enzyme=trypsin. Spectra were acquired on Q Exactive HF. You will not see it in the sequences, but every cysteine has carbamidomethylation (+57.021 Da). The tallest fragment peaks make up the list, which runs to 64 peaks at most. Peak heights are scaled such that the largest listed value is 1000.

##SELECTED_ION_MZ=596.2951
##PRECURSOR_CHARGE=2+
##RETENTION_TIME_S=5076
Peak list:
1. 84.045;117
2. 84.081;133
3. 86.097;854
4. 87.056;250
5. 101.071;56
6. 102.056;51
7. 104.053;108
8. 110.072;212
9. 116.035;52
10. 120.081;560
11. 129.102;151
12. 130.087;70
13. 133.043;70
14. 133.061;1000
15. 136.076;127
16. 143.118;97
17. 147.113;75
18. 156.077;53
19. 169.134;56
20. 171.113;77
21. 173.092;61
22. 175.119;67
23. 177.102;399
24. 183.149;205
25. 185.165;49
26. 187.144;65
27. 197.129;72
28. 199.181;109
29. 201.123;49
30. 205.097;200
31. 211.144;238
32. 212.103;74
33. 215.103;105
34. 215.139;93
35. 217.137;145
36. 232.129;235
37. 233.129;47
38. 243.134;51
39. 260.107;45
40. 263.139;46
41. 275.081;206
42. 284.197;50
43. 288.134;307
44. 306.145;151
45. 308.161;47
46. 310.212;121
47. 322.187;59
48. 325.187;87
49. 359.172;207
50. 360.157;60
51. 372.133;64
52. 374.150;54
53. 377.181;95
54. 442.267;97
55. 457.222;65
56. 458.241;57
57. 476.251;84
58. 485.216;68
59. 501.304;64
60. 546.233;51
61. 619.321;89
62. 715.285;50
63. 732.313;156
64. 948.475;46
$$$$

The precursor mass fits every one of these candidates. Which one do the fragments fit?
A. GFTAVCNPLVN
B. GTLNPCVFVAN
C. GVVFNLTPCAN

A

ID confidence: confident, 99%
Fragment ions: 133.061 y1+, 86.097 Imm-L/I, 120.081 Imm-F, 177.102 a2+, 288.134 b3-H2O+, 87.056 Imm-N, 211.144 PL internal, 232.129 y2+, 359.172 b4-H2O+, 275.081 CN internal, 183.149 PL-CO internal, 205.097 b2+, 732.313 b7-H2O+, 306.145 b3+, 310.212 PLV internal, 215.103 y2-NH3+, 143.118 AV-CO internal, 442.267 y4+, 377.181 b4+, 325.187 NPL internal, 476.251 b5+, 171.113 AV internal, 212.103 NP internal, 133.043 Imm-C(cam), 485.216 CNPL internal, 372.133 CNP internal, 173.092 TA internal, 458.241 b5-H2O+, 374.150 VCN internal, 116.035 y1-NH3+, 260.107 VC internal